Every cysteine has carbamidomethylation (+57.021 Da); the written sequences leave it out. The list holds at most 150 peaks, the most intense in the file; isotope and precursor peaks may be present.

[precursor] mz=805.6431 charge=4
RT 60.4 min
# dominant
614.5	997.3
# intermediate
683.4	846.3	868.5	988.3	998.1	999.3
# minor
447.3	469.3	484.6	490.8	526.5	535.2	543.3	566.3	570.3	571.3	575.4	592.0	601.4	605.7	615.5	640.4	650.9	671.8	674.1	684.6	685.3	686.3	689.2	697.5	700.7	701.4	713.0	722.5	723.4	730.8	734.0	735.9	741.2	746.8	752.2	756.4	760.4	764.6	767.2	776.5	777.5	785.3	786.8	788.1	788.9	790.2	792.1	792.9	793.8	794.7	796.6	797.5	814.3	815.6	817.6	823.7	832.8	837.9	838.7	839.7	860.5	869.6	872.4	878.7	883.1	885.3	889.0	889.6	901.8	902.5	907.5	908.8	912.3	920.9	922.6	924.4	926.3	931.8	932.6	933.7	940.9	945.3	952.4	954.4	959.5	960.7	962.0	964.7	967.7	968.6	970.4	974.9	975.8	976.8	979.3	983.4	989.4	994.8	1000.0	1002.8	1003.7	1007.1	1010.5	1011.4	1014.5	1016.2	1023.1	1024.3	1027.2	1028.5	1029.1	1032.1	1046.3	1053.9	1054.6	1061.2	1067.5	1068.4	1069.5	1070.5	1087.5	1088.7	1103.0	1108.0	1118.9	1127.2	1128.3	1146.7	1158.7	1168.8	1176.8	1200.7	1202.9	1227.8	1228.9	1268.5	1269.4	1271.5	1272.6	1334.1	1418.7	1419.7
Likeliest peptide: HSSDEEPFSALAFKVMTDPYVGKLTFFR, probability 0.99
Modifications: none
Elemental formula: C149H219N35O43S
Calculated monoisotopic mass: 3218.5747 Da
Matched intensity: 43%
Bond coverage: 15 of 27
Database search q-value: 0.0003
Observed mass: 3218.543 Da
Fragment assignments: y3+ = 469.3, y4+ = 570.3, y5+ = 683.4, y7+ = 868.5, y8+ = 967.7, y10+ = 1227.8, y10++ = 614.5, y12++ = 722.5, y13++ = 788.1, y14++ = 837.9, y22++ = 1268.5, y25+++ = 970.4, y27+++ = 1028.5, b6+ = 685.3, b10+ = 1087.5, b12+ = 1271.5, b13+ = 1418.7, b18++ = 997.3, y26+++ or b9-NH3+ = 999.3, y4+ 13C = 571.3, b6+ 13C = 686.3, y7+ 13C = 869.6, y8+ 13C = 968.6, b10+ 13C = 1088.7, b12+ 13C = 1272.6

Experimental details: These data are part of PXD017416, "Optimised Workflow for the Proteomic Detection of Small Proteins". Species of origin: Bacillus subtilis subsp. subtilis str. 168. Sample conditions: strain: 168 trp+; material: cells (intracellular proteins); extract: Arg-C digest; method: LTQ Orbitrap Elite, CID. Ion dissociation was performed by CID. Fragment tolerance: 0.5 m/z.